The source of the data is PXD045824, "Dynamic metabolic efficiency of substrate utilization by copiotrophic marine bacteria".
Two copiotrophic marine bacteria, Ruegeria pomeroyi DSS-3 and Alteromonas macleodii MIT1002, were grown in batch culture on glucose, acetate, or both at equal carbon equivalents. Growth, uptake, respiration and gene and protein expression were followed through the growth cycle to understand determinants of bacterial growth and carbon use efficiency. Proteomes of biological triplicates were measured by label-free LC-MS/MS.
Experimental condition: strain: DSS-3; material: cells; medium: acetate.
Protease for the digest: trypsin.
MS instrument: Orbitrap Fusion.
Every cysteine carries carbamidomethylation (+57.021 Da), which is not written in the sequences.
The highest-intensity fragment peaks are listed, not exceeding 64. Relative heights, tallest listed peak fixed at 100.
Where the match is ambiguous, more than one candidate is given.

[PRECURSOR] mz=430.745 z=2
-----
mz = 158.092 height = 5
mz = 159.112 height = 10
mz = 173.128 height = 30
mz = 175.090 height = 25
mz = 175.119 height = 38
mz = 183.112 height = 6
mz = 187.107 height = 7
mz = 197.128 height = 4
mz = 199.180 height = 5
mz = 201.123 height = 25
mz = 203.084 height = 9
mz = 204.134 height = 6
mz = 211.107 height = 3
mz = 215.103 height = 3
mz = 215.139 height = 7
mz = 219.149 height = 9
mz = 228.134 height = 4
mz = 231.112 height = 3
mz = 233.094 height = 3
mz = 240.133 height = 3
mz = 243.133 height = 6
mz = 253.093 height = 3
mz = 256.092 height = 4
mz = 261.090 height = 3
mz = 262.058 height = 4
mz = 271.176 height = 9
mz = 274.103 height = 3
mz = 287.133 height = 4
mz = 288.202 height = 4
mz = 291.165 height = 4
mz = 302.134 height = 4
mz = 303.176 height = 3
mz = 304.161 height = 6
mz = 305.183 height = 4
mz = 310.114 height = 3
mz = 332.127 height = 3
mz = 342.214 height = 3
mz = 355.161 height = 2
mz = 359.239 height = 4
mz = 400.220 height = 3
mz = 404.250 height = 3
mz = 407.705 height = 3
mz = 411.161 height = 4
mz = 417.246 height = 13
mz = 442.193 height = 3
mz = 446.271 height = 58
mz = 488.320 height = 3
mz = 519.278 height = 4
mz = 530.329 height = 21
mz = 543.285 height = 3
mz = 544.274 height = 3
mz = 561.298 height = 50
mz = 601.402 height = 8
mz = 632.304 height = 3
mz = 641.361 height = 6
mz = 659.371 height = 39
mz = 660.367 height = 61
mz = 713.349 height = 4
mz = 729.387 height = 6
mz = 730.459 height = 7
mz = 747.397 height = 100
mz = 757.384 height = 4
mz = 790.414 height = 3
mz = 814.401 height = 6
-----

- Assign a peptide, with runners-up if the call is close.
  - ISVDSAIR, confident, 99%

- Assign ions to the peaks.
  158.09 (y1-NH3), 159.11 (internal-SV-CO), 173.13 (a2), 175.12 (y1), 183.11 (b2-H2O), 187.11 (internal-SV), 201.12 (b2), 215.10 (internal-VD), 256.09 (internal-DSA-H2O), 271.18 (y2-NH3), 274.10 (internal-DSA), 288.20 (y2), 302.13 (internal-SVD), 342.21 (y3-NH3), 359.24 (y3), 446.27 (y4), 543.29 (y5-H2O), 544.27 (y5-NH3), 561.30 (y5), 660.37 (y6), 729.39 (y7-H2O), 747.40 (y7)

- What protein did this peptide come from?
  Amidohydrolase domain protein (SPOA0316, Q5LKR5, Ruegeria pomeroyi), residues 484 to 491.

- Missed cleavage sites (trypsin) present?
  No missed sites.

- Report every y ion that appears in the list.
  y1, y2, y3, y4, y5, y6 and y7.